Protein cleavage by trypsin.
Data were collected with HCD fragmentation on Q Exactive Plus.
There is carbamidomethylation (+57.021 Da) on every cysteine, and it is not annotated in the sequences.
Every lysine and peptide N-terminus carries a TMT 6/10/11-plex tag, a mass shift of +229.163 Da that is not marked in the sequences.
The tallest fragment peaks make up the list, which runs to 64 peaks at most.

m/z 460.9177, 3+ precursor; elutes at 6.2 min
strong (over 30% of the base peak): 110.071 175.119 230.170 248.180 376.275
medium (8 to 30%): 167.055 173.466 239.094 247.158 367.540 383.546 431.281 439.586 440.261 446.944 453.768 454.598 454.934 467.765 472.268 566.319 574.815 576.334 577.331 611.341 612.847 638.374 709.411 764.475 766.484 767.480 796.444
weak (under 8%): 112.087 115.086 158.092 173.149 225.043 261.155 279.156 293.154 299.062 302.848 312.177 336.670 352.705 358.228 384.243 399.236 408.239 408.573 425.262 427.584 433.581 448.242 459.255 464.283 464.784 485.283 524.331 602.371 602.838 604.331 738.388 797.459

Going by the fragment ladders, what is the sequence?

A precursor at m/z 460.9177 with charge 3+ means a neutral mass of 1379.731 Da.

Start at 19.018 (water plus a proton) and follow the y series from the C-terminus:
y1 175.119: +156.101 = R
y2 312.177: +137.058 = H
y3 425.262: +113.085 = L/I
y4 524.331: +99.069 = V
y5 638.374: +114.043 = N
y6 709.411: +71.037 = A
y7 796.444: +87.033 = S
The last y ion falls 584.29 short of MH+, which corresponds to residues left unassigned

What the steps support is (584.29 Da)SANVLHR; they leave the rest open. Each L may be isoleucine.

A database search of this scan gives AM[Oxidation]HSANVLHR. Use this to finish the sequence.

584.29: [TMT6plex]-AM[Oxidation]H, 584.294 by calculation
Peptide mass: 1379.729 Da (calculated).

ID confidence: 99%
Interpreted peaks:
110.071: Imm-H
112.087: Imm-R-NH3
158.092: y(1)-NH3
175.119: y(1)
230.170: cleaved tag
293.154: b(3)++
312.177: y(2)
336.670: b(4)++
384.243: b(2)-CH4SO
408.239: y(3)-NH3
425.262: y(3)
439.586: precursor-CH4SO+++
448.242: b(2)
524.331: y(4)
638.374: y(5)
709.411: y(6)
796.444: y(7)